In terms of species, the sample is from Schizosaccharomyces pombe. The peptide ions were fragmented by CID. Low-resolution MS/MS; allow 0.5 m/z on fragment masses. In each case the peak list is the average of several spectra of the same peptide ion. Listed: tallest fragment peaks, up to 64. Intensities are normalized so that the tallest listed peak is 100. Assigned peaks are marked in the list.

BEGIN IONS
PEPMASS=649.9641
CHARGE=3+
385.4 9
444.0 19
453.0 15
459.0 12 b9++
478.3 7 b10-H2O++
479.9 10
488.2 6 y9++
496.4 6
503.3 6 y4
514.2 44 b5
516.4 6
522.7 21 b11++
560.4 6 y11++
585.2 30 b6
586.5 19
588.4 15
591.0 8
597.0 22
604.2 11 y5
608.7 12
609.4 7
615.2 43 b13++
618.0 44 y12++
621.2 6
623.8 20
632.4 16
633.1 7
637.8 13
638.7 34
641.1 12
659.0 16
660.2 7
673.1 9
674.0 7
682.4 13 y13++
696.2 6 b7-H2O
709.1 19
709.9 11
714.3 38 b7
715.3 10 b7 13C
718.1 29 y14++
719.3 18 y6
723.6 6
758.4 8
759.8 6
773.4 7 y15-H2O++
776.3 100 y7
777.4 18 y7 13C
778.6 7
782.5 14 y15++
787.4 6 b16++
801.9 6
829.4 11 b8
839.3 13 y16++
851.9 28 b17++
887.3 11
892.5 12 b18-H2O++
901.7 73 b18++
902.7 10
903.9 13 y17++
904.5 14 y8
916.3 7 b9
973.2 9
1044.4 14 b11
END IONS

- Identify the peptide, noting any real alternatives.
  AAELEAEDSGAQGDTQEVK
P(correct): 0.99

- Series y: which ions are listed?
  y4, y5, y6, y7, y8, y9, y11, y12, y13, y14, y15, y16 and y17.